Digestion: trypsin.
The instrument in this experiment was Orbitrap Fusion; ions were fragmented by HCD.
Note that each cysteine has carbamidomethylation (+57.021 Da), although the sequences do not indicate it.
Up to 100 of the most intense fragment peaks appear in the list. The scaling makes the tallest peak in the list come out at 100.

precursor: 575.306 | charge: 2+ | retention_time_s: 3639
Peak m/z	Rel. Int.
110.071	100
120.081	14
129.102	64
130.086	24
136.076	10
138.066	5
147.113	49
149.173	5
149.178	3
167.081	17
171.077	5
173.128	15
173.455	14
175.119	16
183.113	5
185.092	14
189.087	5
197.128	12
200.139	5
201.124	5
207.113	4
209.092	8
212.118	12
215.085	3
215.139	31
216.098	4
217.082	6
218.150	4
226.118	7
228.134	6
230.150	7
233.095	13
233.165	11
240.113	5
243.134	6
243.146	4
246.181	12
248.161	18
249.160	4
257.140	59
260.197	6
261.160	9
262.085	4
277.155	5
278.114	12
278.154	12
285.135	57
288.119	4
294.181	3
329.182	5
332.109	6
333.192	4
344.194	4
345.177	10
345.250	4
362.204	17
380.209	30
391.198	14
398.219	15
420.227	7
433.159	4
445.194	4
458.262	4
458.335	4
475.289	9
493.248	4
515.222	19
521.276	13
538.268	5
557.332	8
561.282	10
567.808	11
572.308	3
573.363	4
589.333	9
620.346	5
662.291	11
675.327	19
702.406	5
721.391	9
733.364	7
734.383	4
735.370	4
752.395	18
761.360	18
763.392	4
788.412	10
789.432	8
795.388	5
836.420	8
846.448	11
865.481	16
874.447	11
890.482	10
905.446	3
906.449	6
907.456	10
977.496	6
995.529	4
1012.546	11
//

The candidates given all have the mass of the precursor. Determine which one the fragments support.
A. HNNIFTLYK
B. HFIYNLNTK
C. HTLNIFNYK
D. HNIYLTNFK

B, sequence HFIYNLNTK.

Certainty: high, 99%
Assignments: 110.071: imm H | 120.081: imm F | 129.102: y1-18 | 130.086: y1-17 | 136.076: imm Y | 147.113: y1 | 200.139: int. NL-28 | 216.098: int. NT | 228.134: int. NL | 230.150: y2-18 | 233.165: int. FI-28 | 248.161: y2 | 249.160: int. IY-28 | 257.140: a2 | 261.160: int. FI | 277.155: int. IY | 278.114: int. YN | 285.135: b2 | 329.182: int. LNT | 344.194: y3-18 | 345.177: y3-17 | 362.204: y3 | 380.209: b3-18 | 391.198: int. IYN | 398.219: b3 | 458.262: y4-17 | 475.289: y4 | 493.248: b8-18^2 | 538.268: int. FIYN | 561.282: b4 | 572.308: y5-17 | 589.333: y5 | 675.327: b5 | 734.383: y6-18 | 735.370: y6-17 | 752.395: y6 | 788.412: b6 | 865.481: y7 | 995.529: y8-17 | 1012.546: y8